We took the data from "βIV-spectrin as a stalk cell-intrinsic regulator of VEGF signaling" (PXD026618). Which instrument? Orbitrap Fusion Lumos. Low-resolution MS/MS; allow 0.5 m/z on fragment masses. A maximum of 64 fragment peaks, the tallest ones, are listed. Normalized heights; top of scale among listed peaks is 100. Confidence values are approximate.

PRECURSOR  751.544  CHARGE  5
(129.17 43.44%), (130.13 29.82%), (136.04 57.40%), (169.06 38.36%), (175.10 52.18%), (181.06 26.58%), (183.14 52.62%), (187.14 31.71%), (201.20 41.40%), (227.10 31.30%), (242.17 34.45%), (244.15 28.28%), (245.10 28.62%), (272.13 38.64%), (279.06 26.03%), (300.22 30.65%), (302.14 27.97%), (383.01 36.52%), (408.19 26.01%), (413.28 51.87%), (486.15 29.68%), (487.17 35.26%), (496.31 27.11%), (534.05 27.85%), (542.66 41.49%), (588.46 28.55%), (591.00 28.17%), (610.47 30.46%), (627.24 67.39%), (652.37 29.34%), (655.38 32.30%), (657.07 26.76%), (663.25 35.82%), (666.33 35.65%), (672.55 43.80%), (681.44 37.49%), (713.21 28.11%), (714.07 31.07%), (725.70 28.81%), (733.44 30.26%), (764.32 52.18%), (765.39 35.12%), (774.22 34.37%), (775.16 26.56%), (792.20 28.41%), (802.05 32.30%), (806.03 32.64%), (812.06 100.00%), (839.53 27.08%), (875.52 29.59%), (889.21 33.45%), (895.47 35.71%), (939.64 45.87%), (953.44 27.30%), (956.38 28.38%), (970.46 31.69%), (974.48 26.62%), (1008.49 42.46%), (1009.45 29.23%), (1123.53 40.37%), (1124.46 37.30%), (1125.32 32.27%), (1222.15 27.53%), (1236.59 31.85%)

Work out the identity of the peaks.
175.10 [y1+ +R], 413.28 [y3+ +HT], 627.24 [y5+ +TL], 764.32 [y6+ +H], 895.47 [y7+ +M], 1008.49 [y8+ +L], 1123.53 [y9+ +D], 1236.59 [y10+ +L], 839.53 [y14++], 939.64 [y16++ +TV], 672.55 [y17+++ +H], 812.06 [y21+++], 534.05 [b5+], 663.25 [b6+ +E], 792.20 [b7+ +E], 1222.15 [b11+], 136.04 [Y immonium], 1009.45 [y8+ iso1]

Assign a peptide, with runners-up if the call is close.
GGHS[Phospho]DEEEDEGVPASYHTVSLQLLDLMHTLHTR 95%

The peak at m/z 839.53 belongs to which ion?
m/z 839.53 represents y14++, namely the last 14 residues (SLQLLDLMHTLHTR), charge 2+.